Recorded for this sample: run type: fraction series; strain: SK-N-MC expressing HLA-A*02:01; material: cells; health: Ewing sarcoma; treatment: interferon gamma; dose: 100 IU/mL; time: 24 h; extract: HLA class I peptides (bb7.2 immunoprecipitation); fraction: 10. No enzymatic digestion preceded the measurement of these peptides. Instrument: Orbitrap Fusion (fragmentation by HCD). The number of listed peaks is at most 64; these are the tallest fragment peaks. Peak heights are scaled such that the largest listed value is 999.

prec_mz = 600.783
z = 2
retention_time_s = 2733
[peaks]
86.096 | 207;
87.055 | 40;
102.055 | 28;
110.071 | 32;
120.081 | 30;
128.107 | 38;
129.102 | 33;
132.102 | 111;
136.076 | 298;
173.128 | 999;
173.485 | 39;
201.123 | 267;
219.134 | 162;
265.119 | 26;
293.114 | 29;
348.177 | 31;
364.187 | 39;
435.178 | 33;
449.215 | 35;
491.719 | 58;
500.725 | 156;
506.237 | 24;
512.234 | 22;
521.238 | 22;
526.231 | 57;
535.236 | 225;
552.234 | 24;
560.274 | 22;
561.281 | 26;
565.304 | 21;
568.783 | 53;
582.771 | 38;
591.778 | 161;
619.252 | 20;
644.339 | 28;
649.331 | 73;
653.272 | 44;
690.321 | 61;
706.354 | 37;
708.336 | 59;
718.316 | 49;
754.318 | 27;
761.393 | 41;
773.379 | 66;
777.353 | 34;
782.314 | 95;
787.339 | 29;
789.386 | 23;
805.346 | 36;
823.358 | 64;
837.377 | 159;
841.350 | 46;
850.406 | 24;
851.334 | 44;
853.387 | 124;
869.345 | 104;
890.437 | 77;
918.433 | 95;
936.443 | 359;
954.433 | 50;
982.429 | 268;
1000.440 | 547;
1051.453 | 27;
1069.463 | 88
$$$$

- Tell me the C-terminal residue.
  Leucine or isoleucine, symbol L/I.

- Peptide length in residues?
  10 residues long.

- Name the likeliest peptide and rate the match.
  SLYERGM(+15.99)ESL - 99%

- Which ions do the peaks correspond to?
  86.096 L/I immonium | 102.055 E immonium | 132.102 y1 | 136.076 Y immonium | 173.128 a2 | 201.123 b2 | 219.134 y2 | 265.119 int. YE-CO | 293.114 int. YE | 348.177 y3 | 364.187 b3 | 449.215 int. YER | 491.719 b8^2 | 500.725 y8^2 | 506.237 int. YERG | 526.231 b9-H2O^2 | 535.236 b9^2 | 552.234 y5 | 568.783 precursor-CH4SO^2 | 591.778 precursor-H2O^2 | 644.339 y6-CH4SO | 649.331 b5 | 690.321 y6-H2O | 706.354 b6 | 708.336 y6 | 773.379 y7-CH4SO | 789.386 b7-CH4SO | 837.377 y7 | 853.387 b7 | 918.433 b8-CH4SO | 936.443 y8-CH4SO | 954.433 a8 | 982.429 b8 | 1000.440 y8 | 1051.453 b9-H2O | 1069.463 b9

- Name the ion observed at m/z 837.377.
  m/z 837.377: y7, the last 7 residues (ERGMESL), charge 1+.

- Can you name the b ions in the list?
  b2, b3, b5, b6, b7, b8 and b9.

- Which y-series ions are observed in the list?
  y1, y2, y3, y5, y6, y7 and y8.